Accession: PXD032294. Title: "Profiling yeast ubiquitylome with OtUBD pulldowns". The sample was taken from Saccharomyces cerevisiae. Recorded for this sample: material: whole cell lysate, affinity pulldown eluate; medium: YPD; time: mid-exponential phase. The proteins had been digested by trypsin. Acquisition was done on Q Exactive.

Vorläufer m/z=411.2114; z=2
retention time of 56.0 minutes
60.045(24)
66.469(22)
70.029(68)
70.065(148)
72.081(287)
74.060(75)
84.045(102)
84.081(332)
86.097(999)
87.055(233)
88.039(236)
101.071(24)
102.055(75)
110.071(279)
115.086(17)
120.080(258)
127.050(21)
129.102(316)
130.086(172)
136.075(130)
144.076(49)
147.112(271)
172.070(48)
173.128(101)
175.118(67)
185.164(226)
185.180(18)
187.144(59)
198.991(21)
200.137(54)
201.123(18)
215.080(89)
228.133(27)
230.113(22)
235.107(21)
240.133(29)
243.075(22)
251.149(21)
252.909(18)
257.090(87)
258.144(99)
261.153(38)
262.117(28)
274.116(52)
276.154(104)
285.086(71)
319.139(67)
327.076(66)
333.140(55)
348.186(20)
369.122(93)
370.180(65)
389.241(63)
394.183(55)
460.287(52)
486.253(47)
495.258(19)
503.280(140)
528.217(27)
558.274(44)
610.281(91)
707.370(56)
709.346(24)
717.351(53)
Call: NGFNIEK, almost certain, 99%
Modified residues: none
Chemical formula: C36H56N10O12
Calculated monoisotopic mass: 820.4079 Da
Share of listed intensity explained: 54%
Bond coverage: 6 of 6
From protein: Mitofusin FZO1 (FZO1, P38297)
Protein positions: 152-158
Order not shown by the fragments: none
Fragment ions:
84.045  Imm-E-H2O
84.081  Imm-K-NH3
86.097  Imm-L/I
87.055  a(1)
102.055  Imm-E
120.080  Imm-F
129.102  y(1)-H2O
130.086  y(1)-NH3
144.076  a(2)
147.112  y(1)
172.070  b(2)
200.137  int NI-CO
228.133  int NI
258.144  y(2)-H2O
262.117  int FN
276.154  y(2)
319.139  b(3)
389.241  y(3)
486.253  y(4)-NH3
503.280  y(4)
707.370  y(6)